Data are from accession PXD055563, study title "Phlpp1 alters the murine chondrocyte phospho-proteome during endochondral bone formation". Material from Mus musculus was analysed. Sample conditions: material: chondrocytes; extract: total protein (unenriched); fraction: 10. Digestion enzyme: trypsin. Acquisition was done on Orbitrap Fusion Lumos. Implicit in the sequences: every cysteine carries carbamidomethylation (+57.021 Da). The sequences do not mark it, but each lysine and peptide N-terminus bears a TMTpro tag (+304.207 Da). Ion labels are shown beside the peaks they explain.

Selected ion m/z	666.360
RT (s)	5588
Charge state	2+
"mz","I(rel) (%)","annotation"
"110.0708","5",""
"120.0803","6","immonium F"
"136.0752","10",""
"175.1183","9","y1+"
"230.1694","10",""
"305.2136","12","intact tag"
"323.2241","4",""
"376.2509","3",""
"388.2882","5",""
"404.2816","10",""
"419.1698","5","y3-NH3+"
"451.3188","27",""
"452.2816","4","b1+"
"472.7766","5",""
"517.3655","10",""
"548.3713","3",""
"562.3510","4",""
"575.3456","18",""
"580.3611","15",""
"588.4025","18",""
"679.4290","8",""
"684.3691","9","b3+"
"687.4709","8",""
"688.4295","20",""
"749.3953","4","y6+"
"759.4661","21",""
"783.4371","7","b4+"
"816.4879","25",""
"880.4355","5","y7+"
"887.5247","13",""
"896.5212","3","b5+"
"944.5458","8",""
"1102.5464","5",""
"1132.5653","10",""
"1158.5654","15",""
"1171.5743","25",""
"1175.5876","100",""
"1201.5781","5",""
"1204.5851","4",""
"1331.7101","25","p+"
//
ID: FMTVLCTR, probability 0.90
Modifications: only the fixed ones
Formula: C52[13C]7H99N13[15N]2O15S2
Theoretical neutral mass: 1330.7062 Da
Bonds covered: 6 of 7
Protein match: Annexin A6 (Anxa6, P14824)
Location: 547-554
Taxon: Mus musculus
Measured neutral mass: 1330.705 Da